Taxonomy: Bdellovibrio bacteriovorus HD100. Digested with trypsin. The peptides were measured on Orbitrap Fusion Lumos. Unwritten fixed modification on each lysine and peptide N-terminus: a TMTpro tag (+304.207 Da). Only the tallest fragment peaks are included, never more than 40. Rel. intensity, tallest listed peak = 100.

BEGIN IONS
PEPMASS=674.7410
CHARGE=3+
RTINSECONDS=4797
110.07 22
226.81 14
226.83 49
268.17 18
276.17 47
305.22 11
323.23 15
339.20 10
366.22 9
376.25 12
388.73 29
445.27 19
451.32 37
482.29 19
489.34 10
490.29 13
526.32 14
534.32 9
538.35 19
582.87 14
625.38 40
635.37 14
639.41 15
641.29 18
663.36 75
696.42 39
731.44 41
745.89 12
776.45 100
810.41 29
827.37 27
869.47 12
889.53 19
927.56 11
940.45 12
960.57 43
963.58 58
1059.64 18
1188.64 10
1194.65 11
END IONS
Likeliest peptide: TGAELLAVPGIASSK
Assignment confidence: confident, 99%
Precursor mass error: -0.3 ppm
Intensity explained: 55%
Cleavages seen: 10 of 14
Source protein: Adventurous gliding motility protein U (B9G79_14345, A0A1Z3NB59)
Protein's organism: Bdellovibrio bacteriovorus
Observed mass: 2021.201 Da
Stretches of unproven order: T1-A3, P9-I11
Fragment assignments:
  268.17 AVP internal
  305.22 cleaved tag
  339.20 PGIA internal
  445.27 b2-H2O
  451.32 y1
  482.29 y7++
  534.32 b3
  538.35 y2
  625.38 y3
  635.37 a4
  663.36 b4
  696.42 y4
  776.45 b5
  889.53 b6
  960.57 b7
  963.58 y7
  1059.64 b8